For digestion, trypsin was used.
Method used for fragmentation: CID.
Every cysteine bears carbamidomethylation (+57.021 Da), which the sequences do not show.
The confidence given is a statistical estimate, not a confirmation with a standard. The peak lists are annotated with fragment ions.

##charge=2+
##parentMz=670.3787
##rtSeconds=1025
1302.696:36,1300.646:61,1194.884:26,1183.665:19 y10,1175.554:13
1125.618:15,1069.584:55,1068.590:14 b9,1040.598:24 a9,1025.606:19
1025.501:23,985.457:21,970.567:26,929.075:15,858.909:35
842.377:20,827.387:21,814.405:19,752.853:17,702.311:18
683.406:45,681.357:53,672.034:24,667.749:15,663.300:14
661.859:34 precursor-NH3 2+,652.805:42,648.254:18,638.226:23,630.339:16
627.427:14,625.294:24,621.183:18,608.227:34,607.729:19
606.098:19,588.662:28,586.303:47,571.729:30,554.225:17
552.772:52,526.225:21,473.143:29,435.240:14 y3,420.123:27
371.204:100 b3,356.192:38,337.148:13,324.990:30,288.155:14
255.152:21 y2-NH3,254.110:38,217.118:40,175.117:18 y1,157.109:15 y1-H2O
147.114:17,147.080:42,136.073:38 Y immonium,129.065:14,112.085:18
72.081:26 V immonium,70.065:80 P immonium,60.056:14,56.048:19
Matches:
#1 RVDLVQPPYPR (98%)
Mods: none
Formula: C61H98N18O16
Calculated mass: 1338.7408 Da
Error: +1.5 ppm
Intensity explained: 23%
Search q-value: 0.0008
Precursor neutral mass: 1338.743 Da
Stretches of unproven order: V2-D3, L4-P8